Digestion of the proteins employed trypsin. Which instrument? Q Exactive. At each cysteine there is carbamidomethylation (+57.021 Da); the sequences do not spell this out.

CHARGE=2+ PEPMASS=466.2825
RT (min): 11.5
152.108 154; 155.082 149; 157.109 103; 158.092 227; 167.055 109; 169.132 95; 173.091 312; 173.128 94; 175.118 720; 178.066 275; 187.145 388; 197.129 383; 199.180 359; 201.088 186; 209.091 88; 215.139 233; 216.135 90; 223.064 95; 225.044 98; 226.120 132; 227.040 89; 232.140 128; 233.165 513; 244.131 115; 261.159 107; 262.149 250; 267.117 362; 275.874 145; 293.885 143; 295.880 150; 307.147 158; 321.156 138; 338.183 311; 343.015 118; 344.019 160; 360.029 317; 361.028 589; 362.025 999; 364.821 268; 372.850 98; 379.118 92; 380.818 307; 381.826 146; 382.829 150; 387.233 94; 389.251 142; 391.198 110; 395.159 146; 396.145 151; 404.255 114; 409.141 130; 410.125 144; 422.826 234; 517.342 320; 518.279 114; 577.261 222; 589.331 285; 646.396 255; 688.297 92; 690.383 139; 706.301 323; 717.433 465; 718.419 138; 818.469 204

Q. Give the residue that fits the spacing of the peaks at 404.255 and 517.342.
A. The gap amounts to 113.087; the matching residue is leucine or isoleucine (L/I) at residue mass 113.084.

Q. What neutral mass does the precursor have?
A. 930.550 Da = 2 × (m/z − 1.00728).

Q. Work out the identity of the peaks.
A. 175.118: y1 +R; 404.255: y3 +KT; 517.342: y4 +L; 646.396: y5 +E; 717.433: y6 +A; 215.139: b2 +TL; 157.109: y1-H2O; 158.092: y1-NH3; 387.233: y3-NH3; 197.129: b2-H2O; 187.145: a2

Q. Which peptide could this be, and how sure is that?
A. TLAELKTR (very likely, 95%)

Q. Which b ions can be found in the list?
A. b2.

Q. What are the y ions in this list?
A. y1, y3, y4, y5 and y6.

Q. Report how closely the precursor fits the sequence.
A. The mass error is +0.7 ppm, as the calculated m/z is 466.2822.

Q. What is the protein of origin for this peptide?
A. Activating transcription factor 7-interacting protein 1 (ATF7IP, Q6VMQ6), residues 618 to 625.